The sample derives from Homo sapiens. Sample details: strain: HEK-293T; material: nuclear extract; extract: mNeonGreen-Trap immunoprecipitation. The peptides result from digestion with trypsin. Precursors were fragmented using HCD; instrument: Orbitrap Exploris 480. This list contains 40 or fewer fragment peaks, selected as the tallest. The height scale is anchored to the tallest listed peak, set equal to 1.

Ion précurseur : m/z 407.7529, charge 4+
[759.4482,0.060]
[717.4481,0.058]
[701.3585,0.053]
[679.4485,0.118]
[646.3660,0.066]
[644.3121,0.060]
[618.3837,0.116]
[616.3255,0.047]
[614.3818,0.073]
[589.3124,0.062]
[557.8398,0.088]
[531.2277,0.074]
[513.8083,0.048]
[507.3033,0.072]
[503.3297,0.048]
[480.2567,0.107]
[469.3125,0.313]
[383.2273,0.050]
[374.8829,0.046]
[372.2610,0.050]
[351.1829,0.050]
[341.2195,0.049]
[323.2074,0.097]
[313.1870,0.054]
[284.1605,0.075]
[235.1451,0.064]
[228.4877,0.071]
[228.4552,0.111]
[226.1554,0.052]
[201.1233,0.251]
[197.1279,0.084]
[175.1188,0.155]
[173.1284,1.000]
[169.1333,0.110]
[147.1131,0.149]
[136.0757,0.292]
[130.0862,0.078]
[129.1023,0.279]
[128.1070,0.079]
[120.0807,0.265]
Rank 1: TVTVLAQVHPIPPKK
Match confidence: 99%
Modifications: none | Chemical formula: C76H130N20O19 | Backbone bonds with an ion: 7 of 14 | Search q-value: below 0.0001 | Protein match: ATPase family AAA domain-containing protein 5 (ATAD5, Q96QE3) | Precursor neutral mass: 1626.982 Da
Peak annotations:
147.1131: y_1
372.2610: y_3
469.3125: y_4
679.4485: y_6
557.8398: y_10++
614.3818: y_11++
201.1233: b_2
129.1023: y_1-H2O
130.0862: y_1-NH3
513.8083: y_9-NH3++
284.1605: b_3-H2O
383.2273: b_4-H2O
173.1284: a_2
226.1554: int(PK)
313.1870: int(LAQ)
323.2074: int(PPK)